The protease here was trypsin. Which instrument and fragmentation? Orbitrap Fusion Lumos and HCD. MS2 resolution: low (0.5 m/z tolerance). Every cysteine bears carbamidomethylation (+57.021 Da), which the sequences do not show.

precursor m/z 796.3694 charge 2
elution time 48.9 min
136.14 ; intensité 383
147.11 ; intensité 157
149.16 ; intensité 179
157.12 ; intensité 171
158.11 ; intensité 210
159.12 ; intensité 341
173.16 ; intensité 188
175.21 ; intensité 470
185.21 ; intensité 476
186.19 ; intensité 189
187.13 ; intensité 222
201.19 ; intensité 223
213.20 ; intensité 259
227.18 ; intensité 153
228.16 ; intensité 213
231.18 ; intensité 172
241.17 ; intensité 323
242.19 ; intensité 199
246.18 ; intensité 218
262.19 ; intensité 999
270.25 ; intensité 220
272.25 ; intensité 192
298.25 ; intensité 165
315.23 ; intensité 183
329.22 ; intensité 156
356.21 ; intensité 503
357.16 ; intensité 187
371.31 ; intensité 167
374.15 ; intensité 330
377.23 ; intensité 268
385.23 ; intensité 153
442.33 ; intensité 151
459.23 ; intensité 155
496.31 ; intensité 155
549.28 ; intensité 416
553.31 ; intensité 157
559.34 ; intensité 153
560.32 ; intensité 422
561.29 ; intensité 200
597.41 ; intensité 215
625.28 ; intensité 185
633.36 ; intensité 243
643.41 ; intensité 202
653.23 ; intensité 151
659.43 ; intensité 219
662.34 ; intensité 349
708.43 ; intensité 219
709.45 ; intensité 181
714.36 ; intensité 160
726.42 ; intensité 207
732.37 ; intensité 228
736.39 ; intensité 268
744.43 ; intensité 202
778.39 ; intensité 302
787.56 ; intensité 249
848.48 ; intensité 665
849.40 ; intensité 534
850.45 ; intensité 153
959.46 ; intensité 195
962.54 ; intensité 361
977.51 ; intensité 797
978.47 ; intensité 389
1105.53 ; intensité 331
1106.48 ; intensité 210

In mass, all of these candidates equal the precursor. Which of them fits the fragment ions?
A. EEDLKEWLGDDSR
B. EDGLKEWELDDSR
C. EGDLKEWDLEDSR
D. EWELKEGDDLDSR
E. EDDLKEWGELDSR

Candidate A: EEDLKEWLGDDSR. Count of matched b and y ions: 12 for A, 4 for B, 5 for C, 4 for D and 6 for E.

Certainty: 0.99
Fragment annotation: 175.21 (y1 +R), 262.19 (y2 +S), 377.23 (y3 +D), 549.28 (y5 +GD), 662.34 (y6 +L), 848.48 (y7 +W), 977.51 (y8 +E), 1105.53 (y9 +K), 553.31 (y9++), 374.15 (b3 +EED), 744.43 (b6 +LKE), 157.12 (y1-H2O), 158.11 (y1-NH3), 959.46 (y8-H2O), 241.17 (b2-H2O), 356.21 (b3-H2O), 597.41 (b5-H2O), 726.42 (b6-H2O), 231.18 (a2), 459.23 (a4), 787.56 (precursor-H2O++), 159.12 (imm(W)), 978.47 (y8 iso1), 1106.48 (y9 iso1)